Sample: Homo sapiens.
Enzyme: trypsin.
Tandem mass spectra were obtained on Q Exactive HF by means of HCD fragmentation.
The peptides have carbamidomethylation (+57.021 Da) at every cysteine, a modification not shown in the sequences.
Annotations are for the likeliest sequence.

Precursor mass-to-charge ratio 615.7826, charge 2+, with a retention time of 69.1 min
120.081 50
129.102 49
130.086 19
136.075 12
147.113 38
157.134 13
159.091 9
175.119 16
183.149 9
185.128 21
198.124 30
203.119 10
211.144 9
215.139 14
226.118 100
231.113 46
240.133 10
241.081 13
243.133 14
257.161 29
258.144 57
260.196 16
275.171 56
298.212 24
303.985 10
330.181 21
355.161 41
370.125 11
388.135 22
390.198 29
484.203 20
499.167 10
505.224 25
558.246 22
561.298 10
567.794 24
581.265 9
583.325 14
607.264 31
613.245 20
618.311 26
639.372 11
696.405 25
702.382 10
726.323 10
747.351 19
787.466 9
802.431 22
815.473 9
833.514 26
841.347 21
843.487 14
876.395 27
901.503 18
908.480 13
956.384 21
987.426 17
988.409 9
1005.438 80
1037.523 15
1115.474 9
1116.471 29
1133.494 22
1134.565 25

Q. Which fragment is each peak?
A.
- y1 +K, 147.113
- y2 +Q, 275.171
- y3 +D, 390.198
- y4 +D, 505.224
- y5 +L, 618.311
- y6 +E, 747.351
- y7 +E, 876.395
- y8 +E, 1005.438
- y9 +Q, 1133.494
- b2 +PQ, 226.118
- b3 +E, 355.161
- b4 +E, 484.203
- b5 +E, 613.245
- b6 +L, 726.323
- b8 +DD, 956.384
- y1-18, 129.102
- y1-17, 130.086
- y2-18, 257.161
- y2-17, 258.144
- y8-18, 987.426
- y8-17, 988.409
- y9-18, 1115.474
- y9-17, 1116.471
- y9-18^2, 558.246
- a2, 198.124
- parent-17^2, 607.264
- internal-EL-28, 215.139
- internal-EL, 243.133
- internal-EEE-18, 370.125
- internal-EEE, 388.135

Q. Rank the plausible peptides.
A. PQEEELDDQK (near certain)

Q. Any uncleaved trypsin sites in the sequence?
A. No site was missed.

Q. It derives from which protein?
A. X-ray repair cross-complementing protein 6 (XRCC6, P12956), residues 415 to 424.

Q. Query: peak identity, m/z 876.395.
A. m/z 876.395, ion y7, the last 7 residues (EELDDQK), charge 1+.